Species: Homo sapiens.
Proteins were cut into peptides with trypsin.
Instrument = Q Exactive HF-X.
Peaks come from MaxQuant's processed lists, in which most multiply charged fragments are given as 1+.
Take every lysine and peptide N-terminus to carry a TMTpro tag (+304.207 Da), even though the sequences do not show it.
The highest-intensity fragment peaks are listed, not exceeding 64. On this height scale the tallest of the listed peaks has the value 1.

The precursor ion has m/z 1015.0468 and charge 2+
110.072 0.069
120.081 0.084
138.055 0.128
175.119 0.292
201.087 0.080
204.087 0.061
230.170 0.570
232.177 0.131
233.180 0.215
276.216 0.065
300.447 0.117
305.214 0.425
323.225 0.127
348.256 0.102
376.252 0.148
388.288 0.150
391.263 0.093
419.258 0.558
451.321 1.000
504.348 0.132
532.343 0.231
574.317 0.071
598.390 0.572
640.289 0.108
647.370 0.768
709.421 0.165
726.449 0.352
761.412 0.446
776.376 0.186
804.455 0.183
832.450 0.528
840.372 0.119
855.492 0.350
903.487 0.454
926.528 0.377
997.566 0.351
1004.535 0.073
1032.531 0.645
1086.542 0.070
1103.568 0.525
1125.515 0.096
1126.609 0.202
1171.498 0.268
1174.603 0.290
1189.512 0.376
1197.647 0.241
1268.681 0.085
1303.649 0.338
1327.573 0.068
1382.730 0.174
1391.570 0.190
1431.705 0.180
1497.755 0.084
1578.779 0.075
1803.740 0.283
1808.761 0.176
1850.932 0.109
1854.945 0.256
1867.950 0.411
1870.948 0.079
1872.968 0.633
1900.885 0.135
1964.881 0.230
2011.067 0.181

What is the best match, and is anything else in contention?
NLDNAAEAAEQFK, 99%

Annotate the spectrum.
y1 at 451.321, y2 at 598.390, y3 at 726.449, y4 at 855.492, y5 at 926.528, y6 at 997.566, y7 at 1126.609, y8 at 1197.647, y9 at 1268.681, y10 at 1382.730, y11 at 1497.755, b1 at 419.258, b2 at 532.343, b3 at 647.370, b4 at 761.412, b5 at 832.450, b6 at 903.487, b7 at 1032.531, b8 at 1103.568, b9 at 1174.603, b10 at 1303.649, b11 at 1431.705, b12 at 1578.779, y3-NH3 at 709.421, b8-NH3 at 1086.542, a1 at 391.263, a2 at 504.348, a5 at 804.455, a7 at 1004.535, int AE at 201.087, imm(F) at 120.081, cleaved tag at 305.214

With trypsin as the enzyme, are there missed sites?
No.